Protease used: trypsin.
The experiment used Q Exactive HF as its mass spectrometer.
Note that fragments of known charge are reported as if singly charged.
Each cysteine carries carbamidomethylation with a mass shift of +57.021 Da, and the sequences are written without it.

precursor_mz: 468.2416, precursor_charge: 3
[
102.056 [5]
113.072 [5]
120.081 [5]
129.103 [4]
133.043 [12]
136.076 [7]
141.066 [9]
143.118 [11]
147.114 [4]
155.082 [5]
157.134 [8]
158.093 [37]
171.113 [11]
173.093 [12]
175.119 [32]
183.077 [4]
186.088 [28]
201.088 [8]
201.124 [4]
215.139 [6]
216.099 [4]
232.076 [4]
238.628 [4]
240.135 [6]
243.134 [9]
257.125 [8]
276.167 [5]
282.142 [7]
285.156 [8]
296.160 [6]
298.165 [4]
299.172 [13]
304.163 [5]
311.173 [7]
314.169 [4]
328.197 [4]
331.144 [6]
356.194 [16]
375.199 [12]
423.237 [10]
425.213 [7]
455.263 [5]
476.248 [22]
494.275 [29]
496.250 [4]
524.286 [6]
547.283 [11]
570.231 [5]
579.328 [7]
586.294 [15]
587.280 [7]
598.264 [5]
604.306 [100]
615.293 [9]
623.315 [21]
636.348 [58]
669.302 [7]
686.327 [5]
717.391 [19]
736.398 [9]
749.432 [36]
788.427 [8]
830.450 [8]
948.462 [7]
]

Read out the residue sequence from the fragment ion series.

With m/z 468.2416 and charge 3+, the precursor has a neutral mass of 1401.703 Da.

y fragments, read from the C-terminus, starting with one water and one proton (19.018):
y1 175.119: +156.101 = R
y2 304.163: +129.044 = E
y3 375.199: +71.036 = A
y4 476.248: +101.049 = T
y5 547.283: +71.035 = A
y6 604.306: +57.023 = G
y7 717.391: +113.085 = L/I
y8 788.427: +71.036 = A
y9 948.462: +160.035 = C(+57.02)
Taking the last y ion from MH+ leaves 454.25 = a gap (residues unknown)

b ions, from the N-terminus, starting at a proton (1.007):
b2 171.113: +170.106 = a mass that would fit A + V, or G + L/I
b3 285.156: +114.043 = N
b4 356.194: +71.038 = A
b5 455.263: +99.069 = V
b6 615.293: +160.030 = C(+57.02)
b7 686.327: +71.034 = A

Partial sequence: <gap 170.106>NAVCALGATAER. I and L are not distinguished.

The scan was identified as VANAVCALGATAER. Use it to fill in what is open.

- VA: calculated 170.106, observed 170.106
The peptide's calculated mass is 1401.703 Da.

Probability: 0.99
Peaks accounted for:
102.056 → imm. E
133.043 → imm. C(cam)
143.118 → a2
155.082 → internal AT-H2O
158.093 → y1-NH3
171.113 → b2
173.093 → internal AT
175.119 → y1
183.077 → internal AE-H2O
186.088 → internal AN
201.088 → internal AE
232.076 → internal CA
238.628 → y4 2+
257.125 → internal ANA
285.156 → b3
304.163 → y2
328.197 → a4
331.144 → internal AVC
356.194 → b4
375.199 → y3
455.263 → b5
476.248 → y4
547.283 → y5
586.294 → y6-H2O
587.280 → y6-NH3
598.264 → b6-NH3
604.306 → y6
615.293 → b6
669.302 → b7-NH3
686.327 → b7
717.391 → y7
788.427 → y8
948.462 → y9